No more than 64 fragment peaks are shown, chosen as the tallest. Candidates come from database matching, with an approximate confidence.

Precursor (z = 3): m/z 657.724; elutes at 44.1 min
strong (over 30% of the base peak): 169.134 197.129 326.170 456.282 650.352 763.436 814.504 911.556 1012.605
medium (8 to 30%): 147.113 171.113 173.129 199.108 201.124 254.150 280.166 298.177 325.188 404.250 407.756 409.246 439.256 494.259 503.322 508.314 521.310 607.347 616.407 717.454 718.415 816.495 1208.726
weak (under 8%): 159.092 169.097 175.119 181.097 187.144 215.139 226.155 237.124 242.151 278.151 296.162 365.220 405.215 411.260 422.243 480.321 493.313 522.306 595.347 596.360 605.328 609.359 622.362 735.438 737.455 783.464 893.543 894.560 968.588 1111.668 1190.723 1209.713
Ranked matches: {"(cam)-VPAPVEIPVTPPTLVSGLK": "75%"}
Fragment assignments: y9 at 911.56 | b6 at 650.35 | b7 at 763.44 | y9++ at 456.28 | y8 at 814.50 | y10 at 1012.61 | internal-PV-CO at 169.13 | internal-PVE at 326.17 | internal-PV at 197.13 | b3 at 325.19 | b2 at 254.15 | internal-PVEI at 439.26 | internal-PVT at 298.18 | b5 at 521.31 | y8++ at 407.76 | internal-PAPVE at 494.26 | y4 at 404.25 | internal-PAPVEI at 607.35 | internal-PPTLV at 508.31 | internal-PVT-H2O at 280.17 | y7 at 717.45 | y12 at 1208.73 | internal-VT-CO at 173.13 | internal-GL at 171.11 | internal-PPTL at 409.25 | internal-VT at 201.12 | y5 at 503.32 | y6 at 616.41 | internal-TP at 199.11 | y1 at 147.11 | a2 at 226.16 | a7 at 735.44 | internal-TL-CO at 187.14 | internal-IPVT at 411.26 | internal-PAPV at 365.22 | y11 at 1111.67 | a5 at 493.31 | internal-TP-H2O at 181.10 | y12-H2O at 1190.72 | b4 at 422.24 | y9-H2O at 893.54 | internal-TPP at 296.16 | internal-PPTLVS at 595.35 | internal-TPP-H2O at 278.15 | internal-PA at 169.10 | internal-TL at 215.14

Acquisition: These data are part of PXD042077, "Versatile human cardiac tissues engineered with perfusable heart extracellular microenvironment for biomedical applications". The analysed material came from Sus scrofa domesticus. The sample: material: decellularized heart extracellular matrix hydrogel. Cleavage enzyme: trypsin. Mass spectrometer: Q Exactive HF. Fragmentation method: HCD.